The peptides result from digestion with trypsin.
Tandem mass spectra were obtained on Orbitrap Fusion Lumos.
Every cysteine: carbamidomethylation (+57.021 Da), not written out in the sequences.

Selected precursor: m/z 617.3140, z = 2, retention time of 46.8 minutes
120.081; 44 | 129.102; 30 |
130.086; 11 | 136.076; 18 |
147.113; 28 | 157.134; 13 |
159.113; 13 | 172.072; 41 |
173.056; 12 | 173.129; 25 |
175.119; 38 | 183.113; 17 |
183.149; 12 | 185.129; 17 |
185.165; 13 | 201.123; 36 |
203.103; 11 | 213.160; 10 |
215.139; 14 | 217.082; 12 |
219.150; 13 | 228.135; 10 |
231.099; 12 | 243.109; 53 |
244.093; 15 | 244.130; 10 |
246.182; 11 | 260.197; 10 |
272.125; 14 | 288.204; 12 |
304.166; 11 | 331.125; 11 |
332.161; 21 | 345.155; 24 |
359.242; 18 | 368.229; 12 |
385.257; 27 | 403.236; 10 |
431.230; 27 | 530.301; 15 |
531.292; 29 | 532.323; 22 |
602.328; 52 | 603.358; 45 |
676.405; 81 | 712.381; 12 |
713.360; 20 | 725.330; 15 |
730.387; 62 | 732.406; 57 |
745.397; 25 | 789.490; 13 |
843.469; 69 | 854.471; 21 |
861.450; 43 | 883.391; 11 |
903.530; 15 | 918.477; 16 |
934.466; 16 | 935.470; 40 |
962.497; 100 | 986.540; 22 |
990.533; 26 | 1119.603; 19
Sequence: DGVTEEAFPLR
Estimated confidence: 99%
Modified residues: none; Formula: C54H84N14O19; Order not shown by the fragments: D1-G2
Peak assignments: imm(F) 120.08, b2 173.06, y1 175.12, a3 244.13, b3 272.13, y2 288.20, y3-NH3 368.23, y3 385.26, y7++ 431.23, y9++ 531.29, y4 532.32, y5 603.36, y6 732.41, y7 861.45, y8 962.50